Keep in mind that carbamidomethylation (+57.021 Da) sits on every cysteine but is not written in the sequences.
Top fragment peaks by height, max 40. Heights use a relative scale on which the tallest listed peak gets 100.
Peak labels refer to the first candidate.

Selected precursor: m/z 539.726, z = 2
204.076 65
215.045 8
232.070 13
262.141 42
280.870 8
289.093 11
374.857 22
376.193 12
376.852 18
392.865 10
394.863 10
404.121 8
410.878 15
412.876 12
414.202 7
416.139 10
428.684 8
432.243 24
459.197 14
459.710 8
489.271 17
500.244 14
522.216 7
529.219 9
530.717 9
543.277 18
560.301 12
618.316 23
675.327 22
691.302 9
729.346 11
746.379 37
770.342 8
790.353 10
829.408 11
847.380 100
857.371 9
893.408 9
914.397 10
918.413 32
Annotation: y2 (262.141), y4 (432.243), y5 (560.301), y6 (675.327), y7 (790.353), y8 (847.380), y9 (918.413), y9++ (459.710), b3 (289.093), b4 (404.121), y5-NH3 (543.277), parent-H2O++ (530.717), internal GDDQ (416.139)
Best candidate: CAGDDQGLDK [99%]
Modifications: only the fixed ones; Theoretical neutral mass: 1077.4397 Da; Peptide ends: one end was not made by the enzyme

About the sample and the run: The protease used was trypsin. Measured on impact II.